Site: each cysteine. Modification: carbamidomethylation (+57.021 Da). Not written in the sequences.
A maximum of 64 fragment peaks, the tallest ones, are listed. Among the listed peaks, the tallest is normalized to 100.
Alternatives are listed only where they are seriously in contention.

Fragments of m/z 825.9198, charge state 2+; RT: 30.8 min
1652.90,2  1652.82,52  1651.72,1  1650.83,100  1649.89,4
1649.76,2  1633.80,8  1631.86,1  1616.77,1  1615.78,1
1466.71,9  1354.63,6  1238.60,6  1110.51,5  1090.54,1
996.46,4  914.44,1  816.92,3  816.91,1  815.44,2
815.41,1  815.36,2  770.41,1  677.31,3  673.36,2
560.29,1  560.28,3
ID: AILDKNCYIGDNVR
Probability: 99%
Also possible: none
Modified residues: only the fixed ones | Precursor error: +3.3 ppm | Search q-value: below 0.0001 | Observed mass: 1649.825 Da | Order not fixed by the main ion series: A1-I2, G10-R14
Annotation: prec+ 1650.83, y12+ 1466.71, y10+ 1238.60, y9+ 1110.51, y8+ 996.46, y11++ 677.31, y5+ 560.28, y6+ 673.36, b7+ 815.41, prec-H2O++ 816.91

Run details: Derived from Chryseobacterium nematophagum. The sample: material: culture supernatant (secreted proteins); time: overnight culture; extract: TCA precipitation. Peptides were produced with trypsin as the protease. The experiment used timsTOF HT as its mass spectrometer.